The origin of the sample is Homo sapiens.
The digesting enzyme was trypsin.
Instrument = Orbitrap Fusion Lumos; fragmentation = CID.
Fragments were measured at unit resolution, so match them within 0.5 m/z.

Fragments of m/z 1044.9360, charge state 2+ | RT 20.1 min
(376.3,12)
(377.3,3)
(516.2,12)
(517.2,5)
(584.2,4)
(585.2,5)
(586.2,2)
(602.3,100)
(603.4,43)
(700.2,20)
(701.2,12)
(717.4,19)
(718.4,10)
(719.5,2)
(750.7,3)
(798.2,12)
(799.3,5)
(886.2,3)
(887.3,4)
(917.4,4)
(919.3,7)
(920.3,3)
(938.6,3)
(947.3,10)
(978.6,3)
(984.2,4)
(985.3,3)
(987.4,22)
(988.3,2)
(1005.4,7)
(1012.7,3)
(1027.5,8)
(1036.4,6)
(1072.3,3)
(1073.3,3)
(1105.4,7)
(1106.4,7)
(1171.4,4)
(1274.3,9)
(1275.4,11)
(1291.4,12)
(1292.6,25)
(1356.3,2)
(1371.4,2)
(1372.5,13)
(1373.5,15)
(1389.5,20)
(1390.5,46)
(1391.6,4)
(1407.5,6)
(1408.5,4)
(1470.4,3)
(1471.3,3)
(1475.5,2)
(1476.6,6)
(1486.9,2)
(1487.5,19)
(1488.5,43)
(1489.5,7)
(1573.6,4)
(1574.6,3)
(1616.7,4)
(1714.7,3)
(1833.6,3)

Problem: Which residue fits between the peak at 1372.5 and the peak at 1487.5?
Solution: Peak-to-peak difference 115.0; matches aspartate (D), residue mass 115.0.

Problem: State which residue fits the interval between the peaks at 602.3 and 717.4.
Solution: With a residue mass of 115.0, aspartate (D) matches the gap of 115.1.

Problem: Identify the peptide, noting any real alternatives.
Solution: (tmt)-GNDS(ph)DGEGESDDPEK(tmt) 0.99

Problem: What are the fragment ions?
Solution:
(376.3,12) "y1"
(377.3,3) "y1 isotope"
(516.2,12) "b3"
(517.2,5) "b3 isotope"
(584.2,4) "y3-18"
(585.2,5) "b4-98"
(586.2,2) "b4-98 isotope"
(602.3,100) "y3"
(603.4,43) "y3 isotope"
(700.2,20) "b5-98"
(701.2,12) "n/a"
(717.4,19) "y4"
(718.4,10) "y4 isotope"
(719.5,2) "n/a"
(750.7,3) "n/a"
(798.2,12) "b5"
(799.3,5) "b5 isotope"
(886.2,3) "b7-98"
(887.3,4) "n/a"
(917.4,4) "n/a"
(919.3,7) "y6"
(920.3,3) "y6 isotope"
(938.6,3) "n/a"
(947.3,10) "n/a"
(978.6,3) "n/a"
(984.2,4) "b7"
(985.3,3) "b7 isotope"
(987.4,22) "n/a"
(988.3,2) "n/a"
(1005.4,7) "n/a"
(1012.7,3) "n/a"
(1027.5,8) "n/a"
(1036.4,6) "n/a"
(1072.3,3) "b9-98"
(1073.3,3) "n/a"
(1105.4,7) "y8"
(1106.4,7) "n/a"
(1171.4,4) "n/a"
(1274.3,9) "b11-98"
(1275.4,11) "n/a"
(1291.4,12) "y10"
(1292.6,25) "n/a"
(1356.3,2) "n/a"
(1371.4,2) "n/a"
(1372.5,13) "b11"
(1373.5,15) "n/a"
(1389.5,20) "b12-98"
(1390.5,46) "n/a"
(1391.6,4) "n/a"
(1407.5,6) "n/a"
(1408.5,4) "n/a"
(1470.4,3) "b12-17"
(1471.3,3) "b12-17 isotope"
(1475.5,2) "y12-98"
(1476.6,6) "n/a"
(1486.9,2) "n/a"
(1487.5,19) "b12"
(1488.5,43) "n/a"
(1489.5,7) "n/a"
(1573.6,4) "y12"
(1574.6,3) "y12 isotope"
(1616.7,4) "n/a"
(1714.7,3) "n/a"
(1833.6,3) "n/a"

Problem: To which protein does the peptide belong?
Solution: Vacuolar protein sorting-associated protein 4B (VPS4B, O75351), residues 99 to 113.

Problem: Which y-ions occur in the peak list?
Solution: y1, y3, y4, y6, y8, y10 and y12.

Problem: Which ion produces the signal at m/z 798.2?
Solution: At m/z 798.2: b5, corresponding to the first 5 residues (GNDSD), charge 1+.

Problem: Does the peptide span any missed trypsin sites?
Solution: No.